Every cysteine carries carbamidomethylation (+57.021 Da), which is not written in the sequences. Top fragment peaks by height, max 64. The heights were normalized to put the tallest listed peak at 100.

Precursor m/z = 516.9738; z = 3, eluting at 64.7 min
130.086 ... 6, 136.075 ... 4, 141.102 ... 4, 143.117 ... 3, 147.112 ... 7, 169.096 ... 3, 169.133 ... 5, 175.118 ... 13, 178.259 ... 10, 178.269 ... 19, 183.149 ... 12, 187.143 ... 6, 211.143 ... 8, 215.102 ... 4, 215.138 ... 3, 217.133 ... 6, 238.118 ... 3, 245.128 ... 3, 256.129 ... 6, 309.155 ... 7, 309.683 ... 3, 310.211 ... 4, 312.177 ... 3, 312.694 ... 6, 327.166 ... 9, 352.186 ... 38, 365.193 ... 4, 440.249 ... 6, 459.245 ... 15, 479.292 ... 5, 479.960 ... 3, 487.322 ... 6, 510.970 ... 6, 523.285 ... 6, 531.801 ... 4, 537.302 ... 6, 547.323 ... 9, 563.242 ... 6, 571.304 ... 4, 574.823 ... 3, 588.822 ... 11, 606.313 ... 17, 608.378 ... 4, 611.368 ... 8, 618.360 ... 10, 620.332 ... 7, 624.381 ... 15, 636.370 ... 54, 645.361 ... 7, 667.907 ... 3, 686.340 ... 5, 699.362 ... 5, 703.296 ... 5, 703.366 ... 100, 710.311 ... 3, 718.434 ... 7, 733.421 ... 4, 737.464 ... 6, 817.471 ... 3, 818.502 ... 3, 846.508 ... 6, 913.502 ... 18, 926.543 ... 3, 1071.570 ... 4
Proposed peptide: [Acetyl]-ATLKDQLIHNLLK
Confidence in the match: confident, 99%
Close rivals: -
Elemental formula: C70H121N19O20; Precursor error: -2.6 ppm; Cleavages seen: 12 of 12; Neutral mass: 1547.900 Da; Stretches of unproven order: none
Ions assigned: 624.381 is y5 | 588.822 is b10²⁺ | 547.323 is y9²⁺ | 611.368 is y10²⁺ | 645.361 is b11²⁺ | 718.434 is y12²⁺ | 147.112 is y1 | 312.694 is y5²⁺ | 187.143 is y3²⁺ | 523.285 is b9-NH3²⁺ | 487.322 is y4 | 737.464 is y6 | 130.086 is y1-NH3 | 510.970 is precursor-H2O³⁺ | 699.362 is b6 | 479.292 is y12³⁺ | 215.102 is b2 | 531.801 is b9²⁺ | 365.193 is int IHN | 571.304 is b5 | 667.907 is y11²⁺

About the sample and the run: Conditions of this sample: organism: Papio (baboon). The digest was prepared with trypsin. The fragmentation method was HCD, and the measurements were made on Orbitrap Fusion Lumos.